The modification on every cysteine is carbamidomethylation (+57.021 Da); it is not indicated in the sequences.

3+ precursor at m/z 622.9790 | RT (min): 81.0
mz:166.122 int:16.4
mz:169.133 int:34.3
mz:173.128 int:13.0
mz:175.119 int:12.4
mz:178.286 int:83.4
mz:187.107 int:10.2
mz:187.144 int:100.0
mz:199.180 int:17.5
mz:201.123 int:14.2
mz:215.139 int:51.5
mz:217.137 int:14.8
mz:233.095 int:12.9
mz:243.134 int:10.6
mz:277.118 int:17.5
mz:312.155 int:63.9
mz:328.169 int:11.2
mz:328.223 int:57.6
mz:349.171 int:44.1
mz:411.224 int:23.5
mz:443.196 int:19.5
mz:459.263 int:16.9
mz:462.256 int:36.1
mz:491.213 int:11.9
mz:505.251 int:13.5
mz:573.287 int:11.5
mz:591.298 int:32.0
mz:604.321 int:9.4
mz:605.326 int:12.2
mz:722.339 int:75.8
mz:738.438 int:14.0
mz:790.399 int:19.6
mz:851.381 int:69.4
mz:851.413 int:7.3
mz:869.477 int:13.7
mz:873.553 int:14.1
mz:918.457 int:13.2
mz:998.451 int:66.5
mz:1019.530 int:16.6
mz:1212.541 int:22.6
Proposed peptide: TIIMPVDVFEMELSDK (99%)
Formula: C83H135N17O27S2; Theoretical neutral mass: 1865.9155 Da; Mass error: -0.2 ppm; Explained intensity: 71%; Cleavages seen: 10 of 15; Precursor neutral mass: 1865.915 Da
Annotated peaks:
ion	m/z
internal-LS-CO	173.128
a2	187.144
internal-LS	201.123
b2	215.139
internal-EL	243.134
internal-FE	277.118
internal-PVD	312.155
internal-MPV	328.169
b3	328.223
y3	349.171
internal-PVDV	411.224
internal-MPVD	443.196
b4	459.263
y4	462.256
y8-NH3++	491.213
y5-H2O	573.287
y5	591.298
y6	722.339
y7	851.381
b8	869.477
y8	998.451
y10	1212.541

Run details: This sample is of Escherichia coli origin. The study develops and validates false-discovery-rate estimation for protein-protein interactions identified by crosslinking mass spectrometry in E. coli. In this dataset, complexes affinity-purified from E. coli K12 strains with endogenously SPA-tagged RpoB, NusG or YacL were crosslinked with the photoactivatable crosslinker sulfo-SDA. Crosslinked peptides were separated by size exclusion and acquired per fraction in duplicate injections to map the binding site of YacL on RNA polymerase. Sample details: run type: fraction series; strain: K12; material: affinity pull-down eluate from cell lysate; genotype: SPA-tagged nusG; treatment: anti-FLAG pull-down, bait NusG; extract: sulfo-SDA crosslinked tryptic peptides, peptide size exclusion fraction; fraction: SEC fraction 08. Proteolysis: trypsin. The experiment used Orbitrap Fusion Lumos as its mass spectrometer.